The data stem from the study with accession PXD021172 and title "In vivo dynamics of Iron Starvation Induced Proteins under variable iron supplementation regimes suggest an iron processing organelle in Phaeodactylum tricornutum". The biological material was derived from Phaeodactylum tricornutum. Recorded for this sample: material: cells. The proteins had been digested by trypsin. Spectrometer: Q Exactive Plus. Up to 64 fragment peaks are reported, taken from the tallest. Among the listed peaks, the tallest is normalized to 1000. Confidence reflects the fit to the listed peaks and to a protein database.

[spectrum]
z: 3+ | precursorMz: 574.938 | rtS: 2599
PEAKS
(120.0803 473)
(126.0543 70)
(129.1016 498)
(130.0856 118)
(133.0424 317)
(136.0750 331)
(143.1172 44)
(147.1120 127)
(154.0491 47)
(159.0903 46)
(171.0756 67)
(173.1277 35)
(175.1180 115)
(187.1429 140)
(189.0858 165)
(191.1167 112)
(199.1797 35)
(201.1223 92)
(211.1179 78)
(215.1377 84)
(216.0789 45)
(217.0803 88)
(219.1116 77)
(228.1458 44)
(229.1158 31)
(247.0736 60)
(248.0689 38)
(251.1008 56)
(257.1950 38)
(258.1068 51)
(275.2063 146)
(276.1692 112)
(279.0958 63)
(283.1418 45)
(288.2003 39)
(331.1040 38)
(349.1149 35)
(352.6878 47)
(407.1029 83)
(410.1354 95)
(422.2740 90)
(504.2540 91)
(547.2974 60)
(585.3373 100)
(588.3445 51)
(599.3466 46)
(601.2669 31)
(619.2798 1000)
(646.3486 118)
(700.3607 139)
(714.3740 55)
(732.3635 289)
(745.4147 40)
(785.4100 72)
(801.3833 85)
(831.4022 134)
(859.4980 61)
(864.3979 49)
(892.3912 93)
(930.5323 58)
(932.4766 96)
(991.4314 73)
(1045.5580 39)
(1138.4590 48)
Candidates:
1) ARFEDLC[+57.0215]MDYFKK	very strong
Modifications: carbamidomethylation on C7 | Share of listed intensity explained: 69% | Source protein: Protein heat shock protein Hsp70 (HSP70A, B7FQ84) | Species: Phaeodactylum tricornutum | Observed mass: 1721.792 Da
Identified fragments:
120.0803  imm. F
129.1016  y1-H2O
130.0856  y1-NH3
133.0424  imm. C(cam)
136.0750  imm. Y
147.1120  y1
201.1223  int(DL-CO)
211.1179  b2-NH3
228.1458  b2
229.1158  int(DL)
247.0736  int(MD)
251.1008  int(DY-CO)
257.1950  y2-H2O
275.2063  y2
276.1692  int(FK)
279.0958  int(DY)
407.1029  int(C[+57.0215]MD)
410.1354  int(MDY)
422.2740  y3
504.2540  b4
585.3373  y4
601.2669  b5-H2O
619.2798  b5
700.3607  y5
732.3635  b6
831.4022  y6
864.3979  a7
892.3912  b7
991.4314  y7
1138.4590  b9
Apparently also in the isolation window: SESC[+57.0215]TLLFADTHTLK/3 at m/z 574.95, with b2 217.0803, y5 599.3466, y6 714.3740, y7 785.4100, y8 932.4766, y9 1045.5580